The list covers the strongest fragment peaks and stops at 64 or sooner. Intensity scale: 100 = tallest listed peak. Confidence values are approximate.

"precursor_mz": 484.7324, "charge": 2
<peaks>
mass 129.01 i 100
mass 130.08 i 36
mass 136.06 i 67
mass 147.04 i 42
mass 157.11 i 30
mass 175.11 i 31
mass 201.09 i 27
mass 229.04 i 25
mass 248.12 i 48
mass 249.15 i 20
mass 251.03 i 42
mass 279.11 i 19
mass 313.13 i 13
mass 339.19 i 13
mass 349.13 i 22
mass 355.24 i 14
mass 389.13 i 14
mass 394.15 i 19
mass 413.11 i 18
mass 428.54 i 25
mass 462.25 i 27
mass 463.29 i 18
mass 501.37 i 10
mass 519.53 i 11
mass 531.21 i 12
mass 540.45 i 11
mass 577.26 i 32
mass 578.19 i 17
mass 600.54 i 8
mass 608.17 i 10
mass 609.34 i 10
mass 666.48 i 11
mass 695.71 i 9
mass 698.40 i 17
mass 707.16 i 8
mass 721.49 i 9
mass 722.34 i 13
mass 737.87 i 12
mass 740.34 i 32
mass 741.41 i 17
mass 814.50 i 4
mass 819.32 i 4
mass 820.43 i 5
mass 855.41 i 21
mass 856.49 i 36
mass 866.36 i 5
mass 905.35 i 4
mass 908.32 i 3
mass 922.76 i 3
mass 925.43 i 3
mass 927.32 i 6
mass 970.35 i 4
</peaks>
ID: (+42.01)-ADYDLTTK - 98%
Modified residues: acetylation on the N-terminus
Molecular formula: C42H65N9O17
Calculated monoisotopic mass: 967.4498 Da
Error: +0.4 ppm
Share of listed intensity explained: 47%
Backbone bonds with an ion: 7 of 7
Observed mass: 967.450 Da
Annotated peaks:
- 147.04: y1
- 248.12: y2
- 349.13: y3
- 462.25: y4
- 577.26: y5
- 740.34: y6
- 855.41: y7
- 229.04: b2
- 129.01: y1-H2O
- 722.34: y6-H2O
- 201.09: a2
- 136.06: imm Y
- 741.41: y6 isotope

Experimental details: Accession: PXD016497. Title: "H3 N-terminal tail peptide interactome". Organism: Xenopus laevis. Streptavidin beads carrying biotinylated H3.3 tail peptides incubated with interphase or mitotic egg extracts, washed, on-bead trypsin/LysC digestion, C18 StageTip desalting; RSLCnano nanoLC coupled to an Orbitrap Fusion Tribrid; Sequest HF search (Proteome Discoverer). Recorded for this sample: material: egg extract; extract: biotinylated H3.3 N-terminal tail peptide pull-down, streptavidin beads. The digesting enzyme was trypsin. Fragmented by HCD. MS2 resolution: low (0.5 m/z tolerance).